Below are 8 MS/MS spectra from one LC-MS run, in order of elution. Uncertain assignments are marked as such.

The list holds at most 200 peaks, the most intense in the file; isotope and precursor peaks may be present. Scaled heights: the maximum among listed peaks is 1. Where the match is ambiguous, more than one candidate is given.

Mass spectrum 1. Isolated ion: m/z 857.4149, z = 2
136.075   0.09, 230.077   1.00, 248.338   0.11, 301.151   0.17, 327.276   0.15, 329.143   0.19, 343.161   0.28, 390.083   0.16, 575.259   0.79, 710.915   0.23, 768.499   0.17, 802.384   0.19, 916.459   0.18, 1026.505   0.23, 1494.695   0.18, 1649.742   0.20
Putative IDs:
1) [Carbamidomethyl]-GDVQDVQLNIGPNC[Carbamidomethyl]K (35%)
2) other (65%)
Measured neutral mass: 1712.815 Da
Fragment annotation: {"230.077": "b2", "301.151": "a3", "329.143": "b3", "343.161": "internal DVQ", "575.259": "y5", "802.384": "y7", "1026.505": "y9-NH3"}

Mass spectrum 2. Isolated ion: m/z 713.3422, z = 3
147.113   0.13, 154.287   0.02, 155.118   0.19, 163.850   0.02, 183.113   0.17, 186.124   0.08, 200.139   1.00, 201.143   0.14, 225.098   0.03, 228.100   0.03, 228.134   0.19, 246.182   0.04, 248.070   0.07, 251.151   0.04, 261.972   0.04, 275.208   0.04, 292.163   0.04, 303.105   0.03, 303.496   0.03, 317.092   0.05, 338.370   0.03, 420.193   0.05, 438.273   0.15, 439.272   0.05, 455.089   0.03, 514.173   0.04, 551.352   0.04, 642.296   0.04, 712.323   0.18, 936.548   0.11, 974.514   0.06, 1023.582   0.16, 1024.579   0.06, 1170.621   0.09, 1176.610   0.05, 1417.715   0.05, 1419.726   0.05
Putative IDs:
1) NIC[Carbamidomethyl]SSASSC[Carbamidomethyl]FSGSQLIYKK picked at isotope +1 (90%)
Chemical formula: C90H145N25O31S2; Explained intensity: 61%; Measured neutral mass: 2137.005 Da (M+1 peak)
Fragment annotation: {"147.113": "y1", "200.139": "a2", "201.143": "a2 M+1", "228.134": "b2", "248.070": "internal C[Carbamidomethyl]S", "275.208": "y2", "438.273": "y3", "439.272": "y3 M+1", "551.352": "y4", "936.548": "y8", "1023.582": "y9", "1024.579": "y9 M+1", "1417.715": "y12"}

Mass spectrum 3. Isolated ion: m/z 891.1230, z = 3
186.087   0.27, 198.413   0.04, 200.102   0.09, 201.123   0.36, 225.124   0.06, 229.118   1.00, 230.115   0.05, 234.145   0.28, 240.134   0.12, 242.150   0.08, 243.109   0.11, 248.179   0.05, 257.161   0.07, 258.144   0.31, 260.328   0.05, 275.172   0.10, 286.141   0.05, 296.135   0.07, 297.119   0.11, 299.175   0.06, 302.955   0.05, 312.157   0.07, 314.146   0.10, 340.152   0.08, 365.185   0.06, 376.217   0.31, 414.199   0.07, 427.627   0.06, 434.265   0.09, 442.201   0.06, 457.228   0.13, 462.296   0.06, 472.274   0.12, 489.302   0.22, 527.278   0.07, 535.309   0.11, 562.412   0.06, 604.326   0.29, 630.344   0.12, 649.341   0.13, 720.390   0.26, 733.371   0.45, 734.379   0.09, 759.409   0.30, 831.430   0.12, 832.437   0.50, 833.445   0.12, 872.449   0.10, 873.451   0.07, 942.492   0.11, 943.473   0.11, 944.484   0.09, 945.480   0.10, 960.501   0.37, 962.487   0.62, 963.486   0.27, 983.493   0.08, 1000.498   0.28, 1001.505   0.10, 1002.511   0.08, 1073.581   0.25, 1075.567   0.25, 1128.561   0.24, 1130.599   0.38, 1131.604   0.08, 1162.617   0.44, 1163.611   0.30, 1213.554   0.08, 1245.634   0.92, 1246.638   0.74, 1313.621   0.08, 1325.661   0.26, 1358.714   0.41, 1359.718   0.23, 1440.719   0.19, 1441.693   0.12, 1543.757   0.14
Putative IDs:
1) KETISAQNGAQGQLN[Deamidated]GLQVEDLTQK (90%)
Chemical formula: C111H187N33O43; Explained intensity: 66%; Measured neutral mass: 2670.347 Da
Fragment annotation: {"186.087": "internal QG", "200.102": "internal AQ", "201.123": "internal IS", "229.118": "internal LN[Deamidated]", "230.115": "internal TQ", "240.134": "b2-H2O", "242.150": "internal QL", "243.109": "internal QN", "257.161": "y2-H2O", "258.144": "b2", "275.172": "y2", "286.141": "internal LN[Deamidated]G", "314.146": "internal AQN", "376.217": "y3", "414.199": "internal GQLN[Deamidated]", "457.228": "internal VEDL", "472.274": "b4", "489.302": "y4", "604.326": "y5", "630.344": "b6", "733.371": "y6", "734.379": "y6 M+1", "832.437": "y7", "833.445": "y7 M+1", "872.449": "b8", "873.451": "b8 M+1", "942.492": "y8-H2O", "943.473": "y8-NH3", "944.484": "y8-NH3 M+1", "945.480": "y8-NH3 M+2", "960.501": "y8", "1000.498": "b10", "1001.505": "b10 M+1", "1002.511": "b10 M+2", "1073.581": "y9", "1128.561": "b11", "1130.599": "y10", "1131.604": "y10 M+1", "1245.634": "y11", "1246.638": "y11 M+1", "1313.621": "b13", "1358.714": "y12", "1359.718": "y12 M+1"}

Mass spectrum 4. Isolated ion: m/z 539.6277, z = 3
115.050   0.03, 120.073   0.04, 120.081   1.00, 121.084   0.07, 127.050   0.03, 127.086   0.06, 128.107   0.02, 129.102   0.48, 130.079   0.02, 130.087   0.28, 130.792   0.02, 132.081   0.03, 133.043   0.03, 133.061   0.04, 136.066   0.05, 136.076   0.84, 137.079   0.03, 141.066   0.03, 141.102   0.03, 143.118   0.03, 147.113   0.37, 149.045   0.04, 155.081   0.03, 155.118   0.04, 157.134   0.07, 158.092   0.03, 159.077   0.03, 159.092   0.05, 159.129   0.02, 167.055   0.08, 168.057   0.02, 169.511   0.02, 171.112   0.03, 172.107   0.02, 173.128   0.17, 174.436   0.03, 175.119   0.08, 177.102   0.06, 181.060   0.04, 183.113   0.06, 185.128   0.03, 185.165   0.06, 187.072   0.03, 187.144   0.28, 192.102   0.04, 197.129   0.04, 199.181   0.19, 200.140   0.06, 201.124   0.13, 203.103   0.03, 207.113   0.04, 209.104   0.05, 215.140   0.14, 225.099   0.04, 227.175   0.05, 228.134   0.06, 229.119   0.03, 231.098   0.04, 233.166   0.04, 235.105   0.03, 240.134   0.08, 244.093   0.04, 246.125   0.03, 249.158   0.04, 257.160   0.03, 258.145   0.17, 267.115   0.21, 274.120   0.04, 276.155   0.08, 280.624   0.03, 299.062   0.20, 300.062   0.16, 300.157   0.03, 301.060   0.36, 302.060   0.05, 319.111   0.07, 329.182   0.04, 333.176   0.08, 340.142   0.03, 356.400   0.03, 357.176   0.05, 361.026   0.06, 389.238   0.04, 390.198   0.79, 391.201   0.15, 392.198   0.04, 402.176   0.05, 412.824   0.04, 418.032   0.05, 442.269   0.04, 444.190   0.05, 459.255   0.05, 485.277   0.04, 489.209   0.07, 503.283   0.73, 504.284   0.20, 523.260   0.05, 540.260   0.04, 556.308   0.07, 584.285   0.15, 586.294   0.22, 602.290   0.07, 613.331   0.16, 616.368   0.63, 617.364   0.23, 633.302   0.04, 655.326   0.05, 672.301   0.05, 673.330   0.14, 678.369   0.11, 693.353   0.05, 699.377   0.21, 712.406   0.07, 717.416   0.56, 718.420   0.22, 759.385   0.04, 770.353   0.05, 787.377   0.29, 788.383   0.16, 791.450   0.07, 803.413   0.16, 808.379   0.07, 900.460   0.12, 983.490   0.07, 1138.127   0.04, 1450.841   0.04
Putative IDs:
1) YTHSLANLTLLGGEK (99%)
Chemical formula: C72H117N19O23; Explained intensity: 59%; Measured neutral mass: 1615.861 Da
Fragment annotation: {"115.050": "internal GG", "129.102": "y1-H2O", "130.087": "y1-NH3", "136.076": "imm(Y)", "137.079": "imm(Y) M+1", "143.118": "internal LG-CO", "147.113": "y1", "157.134": "internal LA-CO", "159.077": "internal GE-CO", "171.112": "internal LG", "173.128": "internal SL-CO", "183.113": "internal SL-H2O", "185.128": "internal LA", "187.072": "internal GE", "187.144": "internal LT-CO", "197.129": "internal LT-H2O", "199.181": "internal LL-CO", "200.140": "internal NL-CO", "201.124": "internal SL", "215.140": "internal LT", "225.099": "internal HS", "227.175": "internal LL", "228.134": "internal NL", "244.093": "internal GGE", "258.145": "y2-H2O", "276.155": "y2", "329.182": "internal NLT", "333.176": "y3", "357.176": "internal LGGE", "390.198": "y4", "391.201": "y4 M+1", "402.176": "b3", "442.269": "internal NLTL", "485.277": "y5-H2O", "489.209": "b4", "503.283": "y5", "504.284": "y5 M+1", "584.285": "b5-H2O", "602.290": "b5", "616.368": "y6", "655.326": "b6-H2O", "673.330": "b6", "717.416": "y7", "718.420": "y7 M+1", "770.353": "b7-NH3", "787.377": "b7", "788.383": "b7 M+1", "900.460": "b8", "983.490": "b9-H2O"}

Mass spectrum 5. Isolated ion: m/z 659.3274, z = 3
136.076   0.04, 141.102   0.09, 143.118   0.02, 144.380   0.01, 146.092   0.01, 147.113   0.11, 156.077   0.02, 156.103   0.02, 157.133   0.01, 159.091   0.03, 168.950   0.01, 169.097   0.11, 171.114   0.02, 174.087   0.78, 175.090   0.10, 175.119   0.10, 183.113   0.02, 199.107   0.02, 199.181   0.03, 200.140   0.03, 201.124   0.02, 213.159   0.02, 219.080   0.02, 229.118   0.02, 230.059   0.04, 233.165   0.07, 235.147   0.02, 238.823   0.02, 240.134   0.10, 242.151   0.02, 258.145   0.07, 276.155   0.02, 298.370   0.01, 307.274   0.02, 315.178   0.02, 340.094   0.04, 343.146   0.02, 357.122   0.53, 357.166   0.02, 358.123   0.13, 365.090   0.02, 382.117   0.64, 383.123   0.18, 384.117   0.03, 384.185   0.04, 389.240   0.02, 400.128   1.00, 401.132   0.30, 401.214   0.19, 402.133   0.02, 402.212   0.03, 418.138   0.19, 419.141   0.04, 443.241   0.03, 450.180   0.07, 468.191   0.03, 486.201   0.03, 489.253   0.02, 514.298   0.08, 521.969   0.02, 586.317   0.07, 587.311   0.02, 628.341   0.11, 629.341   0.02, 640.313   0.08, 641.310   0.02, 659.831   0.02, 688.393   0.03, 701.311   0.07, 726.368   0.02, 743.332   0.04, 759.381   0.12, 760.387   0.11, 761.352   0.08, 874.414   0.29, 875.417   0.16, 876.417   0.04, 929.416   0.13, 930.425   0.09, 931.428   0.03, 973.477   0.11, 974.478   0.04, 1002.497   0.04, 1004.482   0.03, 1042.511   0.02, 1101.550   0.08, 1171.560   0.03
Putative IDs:
1) KWQC[Carbamidomethyl]GTIQVDMNLPER picked at isotope +1 (90%)
Chemical formula: C84H135N25O26S2; Explained intensity: 15%; Measured neutral mass: 1974.960 Da (M+1 peak)
Fragment annotation: {"159.091": "imm(W)", "175.119": "y1", "315.178": "b2", "384.185": "y3-NH3", "401.214": "y3", "443.241": "b3", "514.298": "y4", "628.341": "y5", "629.341": "y5 M+1", "743.332": "b6-H2O", "759.381": "y6", "760.387": "y6 M+1", "973.477": "y8", "974.478": "y8 M+1", "1101.550": "b9"}

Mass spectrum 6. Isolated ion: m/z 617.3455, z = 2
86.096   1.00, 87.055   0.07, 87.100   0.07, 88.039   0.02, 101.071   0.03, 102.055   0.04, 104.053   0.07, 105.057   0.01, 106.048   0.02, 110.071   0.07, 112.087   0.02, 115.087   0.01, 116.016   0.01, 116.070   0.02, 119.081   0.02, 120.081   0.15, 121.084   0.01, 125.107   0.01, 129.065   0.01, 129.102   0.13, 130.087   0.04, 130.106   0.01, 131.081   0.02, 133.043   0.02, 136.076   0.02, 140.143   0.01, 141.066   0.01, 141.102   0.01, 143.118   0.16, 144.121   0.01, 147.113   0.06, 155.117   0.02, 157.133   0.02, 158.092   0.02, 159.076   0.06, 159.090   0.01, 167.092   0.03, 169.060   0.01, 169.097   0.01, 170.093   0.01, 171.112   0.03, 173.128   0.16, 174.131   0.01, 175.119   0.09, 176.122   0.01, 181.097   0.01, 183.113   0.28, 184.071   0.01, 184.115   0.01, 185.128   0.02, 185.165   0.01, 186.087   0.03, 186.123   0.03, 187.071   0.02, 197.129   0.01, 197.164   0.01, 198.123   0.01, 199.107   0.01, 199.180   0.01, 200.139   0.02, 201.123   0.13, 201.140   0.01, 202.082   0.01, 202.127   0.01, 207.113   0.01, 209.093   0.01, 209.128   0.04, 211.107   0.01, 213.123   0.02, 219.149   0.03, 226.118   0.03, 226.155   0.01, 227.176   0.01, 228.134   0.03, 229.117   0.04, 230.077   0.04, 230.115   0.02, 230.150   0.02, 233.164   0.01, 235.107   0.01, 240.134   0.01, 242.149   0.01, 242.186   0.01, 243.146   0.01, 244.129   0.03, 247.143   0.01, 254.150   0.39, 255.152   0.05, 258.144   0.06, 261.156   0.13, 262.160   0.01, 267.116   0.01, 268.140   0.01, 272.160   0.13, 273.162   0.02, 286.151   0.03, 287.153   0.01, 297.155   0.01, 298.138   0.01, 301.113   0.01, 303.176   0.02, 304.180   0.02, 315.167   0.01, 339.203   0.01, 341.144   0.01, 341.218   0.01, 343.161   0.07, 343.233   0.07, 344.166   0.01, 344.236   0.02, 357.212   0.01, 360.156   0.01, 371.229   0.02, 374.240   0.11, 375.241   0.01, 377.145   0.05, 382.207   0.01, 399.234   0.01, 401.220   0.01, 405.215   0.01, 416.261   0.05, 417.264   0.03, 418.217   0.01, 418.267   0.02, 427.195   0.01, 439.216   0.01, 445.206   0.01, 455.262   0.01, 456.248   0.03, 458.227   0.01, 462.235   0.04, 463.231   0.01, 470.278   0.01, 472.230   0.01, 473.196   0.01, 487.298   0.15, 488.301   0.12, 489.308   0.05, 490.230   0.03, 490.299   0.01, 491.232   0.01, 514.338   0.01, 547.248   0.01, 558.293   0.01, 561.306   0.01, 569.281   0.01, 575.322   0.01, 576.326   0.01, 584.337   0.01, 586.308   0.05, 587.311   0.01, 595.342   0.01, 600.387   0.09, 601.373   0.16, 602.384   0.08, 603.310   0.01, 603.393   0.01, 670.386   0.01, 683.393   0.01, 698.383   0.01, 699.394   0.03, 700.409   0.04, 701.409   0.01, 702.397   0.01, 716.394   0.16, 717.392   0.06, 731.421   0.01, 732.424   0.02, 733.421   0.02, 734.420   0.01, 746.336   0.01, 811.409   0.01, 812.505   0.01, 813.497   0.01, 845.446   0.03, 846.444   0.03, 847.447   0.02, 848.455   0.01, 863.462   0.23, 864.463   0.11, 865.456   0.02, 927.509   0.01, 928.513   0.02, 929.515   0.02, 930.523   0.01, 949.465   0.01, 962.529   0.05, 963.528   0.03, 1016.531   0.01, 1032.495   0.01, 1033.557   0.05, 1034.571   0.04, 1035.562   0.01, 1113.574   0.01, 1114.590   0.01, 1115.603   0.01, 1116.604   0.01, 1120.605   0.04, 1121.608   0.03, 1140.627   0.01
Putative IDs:
1) ISAVFN[Deamidated]NILNK (90%)
2) ISAVFNN[Deamidated]ILNK (5%)
The peaks do not settle the modification site.
Chemical formula: C56H92N14O17; Explained intensity: 66%; Measured neutral mass: 1232.676 Da
Fragment annotation for the first candidate: {"86.096": "imm(L/I)", "87.055": "imm(N)", "87.100": "imm(L/I) M+1", "120.081": "imm(F)", "121.084": "imm(F) M+1", "129.102": "y1-H2O", "130.087": "y1-NH3", "130.106": "y1-H2O M+1", "131.081": "internal SA-CO", "141.066": "internal SA-H2O", "143.118": "internal AV-CO", "144.121": "internal AV-CO M+1", "147.113": "y1", "159.076": "internal SA", "171.112": "internal AV", "173.128": "a2", "174.131": "a2 M+1", "183.113": "b2-H2O", "184.115": "b2-H2O M+1", "199.180": "internal IL-CO", "200.139": "internal NI-CO", "201.123": "b2", "201.140": "internal NI-CO M+1", "202.082": "internal N[Deamidated]N-CO", "202.127": "b2 M+1", "219.149": "internal VF-CO", "227.176": "internal IL", "228.134": "internal NI", "230.077": "internal N[Deamidated]N", "240.134": "internal SAV-H2O", "243.146": "y2-H2O", "244.129": "y2-NH3", "247.143": "internal VF", "254.150": "b3-H2O", "255.152": "b3-H2O M+1", "258.144": "internal SAV", "261.156": "y2", "262.160": "y2 M+1", "272.160": "b3", "273.162": "b3 M+1", "341.218": "internal NIL", "343.161": "internal N[Deamidated]NI", "343.233": "a4", "344.166": "internal N[Deamidated]NI M+1", "344.236": "a4 M+1", "357.212": "y3-NH3", "371.229": "b4", "374.240": "y3", "375.241": "y3 M+1", "377.145": "internal FN[Deamidated]N", "405.215": "internal SAVF", "455.262": "internal NILN", "456.248": "internal N[Deamidated]NIL", "490.230": "internal FN[Deamidated]NI", "491.232": "internal FN[Deamidated]NI M+1", "584.337": "y5-NH3", "601.373": "y5", "716.394": "y6", "717.392": "y6 M+1", "863.462": "y7", "864.463": "y7 M+1", "962.529": "y8", "963.528": "y8 M+1", "1120.605": "y10", "1121.608": "y10 M+1"}

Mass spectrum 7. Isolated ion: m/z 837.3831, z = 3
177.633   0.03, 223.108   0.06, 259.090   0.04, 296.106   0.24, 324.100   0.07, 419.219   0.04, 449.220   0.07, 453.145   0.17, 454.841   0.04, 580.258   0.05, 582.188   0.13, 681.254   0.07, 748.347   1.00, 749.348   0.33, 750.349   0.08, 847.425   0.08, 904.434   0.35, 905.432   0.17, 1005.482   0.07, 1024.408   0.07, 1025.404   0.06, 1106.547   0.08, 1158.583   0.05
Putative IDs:
1) C[Carbamidomethyl]YEEVGSQAISYTTGVPAM[Oxidation]C[Carbamidomethyl]AAK picked at isotope +1 (80%)
2) other (20%)
Measured neutral mass: 2509.127 Da (M+1 peak)
Fragment annotation: {"296.106": "a2", "324.100": "b2", "449.220": "y4", "453.145": "b3", "582.188": "b4", "681.254": "b5", "1024.408": "b9", "1025.404": "b9 M+1"}

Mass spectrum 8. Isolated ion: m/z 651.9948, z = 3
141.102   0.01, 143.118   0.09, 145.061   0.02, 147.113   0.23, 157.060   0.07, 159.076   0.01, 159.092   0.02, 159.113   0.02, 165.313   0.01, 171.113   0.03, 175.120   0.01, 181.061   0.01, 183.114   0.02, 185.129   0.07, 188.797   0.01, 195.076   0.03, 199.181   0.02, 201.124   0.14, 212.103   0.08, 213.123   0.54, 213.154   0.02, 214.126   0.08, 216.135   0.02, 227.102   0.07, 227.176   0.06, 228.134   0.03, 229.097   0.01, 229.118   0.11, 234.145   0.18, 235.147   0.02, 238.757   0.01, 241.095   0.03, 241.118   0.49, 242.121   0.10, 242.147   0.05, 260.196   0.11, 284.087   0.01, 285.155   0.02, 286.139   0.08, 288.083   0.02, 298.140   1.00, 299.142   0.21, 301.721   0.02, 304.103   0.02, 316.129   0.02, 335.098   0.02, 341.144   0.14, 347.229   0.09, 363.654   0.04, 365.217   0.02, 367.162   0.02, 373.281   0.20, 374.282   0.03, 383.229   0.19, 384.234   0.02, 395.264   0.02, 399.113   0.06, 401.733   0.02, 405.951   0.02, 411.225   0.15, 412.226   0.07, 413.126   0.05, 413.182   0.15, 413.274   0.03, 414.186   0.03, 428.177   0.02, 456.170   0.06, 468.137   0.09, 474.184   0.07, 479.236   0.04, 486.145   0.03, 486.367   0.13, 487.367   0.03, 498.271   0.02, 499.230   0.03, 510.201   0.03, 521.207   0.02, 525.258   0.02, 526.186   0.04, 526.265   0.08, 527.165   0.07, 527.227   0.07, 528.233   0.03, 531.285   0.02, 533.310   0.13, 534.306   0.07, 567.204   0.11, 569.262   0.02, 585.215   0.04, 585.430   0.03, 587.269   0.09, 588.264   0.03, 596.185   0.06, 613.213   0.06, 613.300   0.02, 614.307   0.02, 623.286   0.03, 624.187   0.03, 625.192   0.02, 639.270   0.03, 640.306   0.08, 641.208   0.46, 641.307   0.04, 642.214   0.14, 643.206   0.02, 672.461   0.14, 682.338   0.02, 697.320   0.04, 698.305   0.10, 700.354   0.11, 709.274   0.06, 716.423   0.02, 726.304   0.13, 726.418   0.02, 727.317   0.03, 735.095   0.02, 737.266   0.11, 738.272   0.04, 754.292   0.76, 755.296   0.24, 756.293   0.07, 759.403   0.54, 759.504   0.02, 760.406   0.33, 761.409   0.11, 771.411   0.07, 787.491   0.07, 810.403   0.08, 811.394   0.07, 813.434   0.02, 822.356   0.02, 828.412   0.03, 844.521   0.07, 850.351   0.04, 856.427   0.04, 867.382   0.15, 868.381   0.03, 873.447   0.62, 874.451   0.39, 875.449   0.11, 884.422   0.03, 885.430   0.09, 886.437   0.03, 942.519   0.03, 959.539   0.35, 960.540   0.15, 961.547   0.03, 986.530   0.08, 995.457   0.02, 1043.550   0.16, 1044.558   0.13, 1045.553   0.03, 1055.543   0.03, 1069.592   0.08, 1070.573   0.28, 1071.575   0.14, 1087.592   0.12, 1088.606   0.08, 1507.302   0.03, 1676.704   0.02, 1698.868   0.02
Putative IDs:
1) DC[Carbamidomethyl]HNNLLQN[Deamidated]GDSVILIK (90%)
Chemical formula: C82H136N24O29S; Explained intensity: 32%; Measured neutral mass: 1952.963 Da
Fragment annotation: {"147.113": "y1", "260.196": "y2", "288.083": "internal N[Deamidated]GD", "373.281": "y3", "374.282": "y3 M+1", "413.126": "b3", "413.274": "internal SVIL", "479.236": "internal HNNL", "486.367": "y4", "487.367": "y4 M+1", "527.165": "b4", "585.430": "y5", "613.213": "a5", "624.187": "b5-NH3", "625.192": "b5-NH3 M+1", "641.208": "b5", "642.214": "b5 M+1", "672.461": "y6", "726.304": "b13-NH3 2+", "737.266": "b6-NH3", "738.272": "b6-NH3 M+1", "754.292": "b6", "755.296": "b6 M+1", "756.293": "b6 M+2", "787.491": "y7", "844.521": "y8", "850.351": "b7-NH3", "867.382": "b7", "868.381": "b7 M+1", "942.519": "y9-NH3", "959.539": "y9", "960.540": "y9 M+1", "961.547": "y9 M+2", "1069.592": "y10-H2O", "1070.573": "y10-NH3", "1071.575": "y10-NH3 M+1", "1087.592": "y10"}

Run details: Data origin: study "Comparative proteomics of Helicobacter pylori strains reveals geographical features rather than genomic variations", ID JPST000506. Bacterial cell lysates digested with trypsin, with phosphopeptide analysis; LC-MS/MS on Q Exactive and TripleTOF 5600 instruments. Experimental condition: organism: Helicobacter pylori. Proteolysis: trypsin.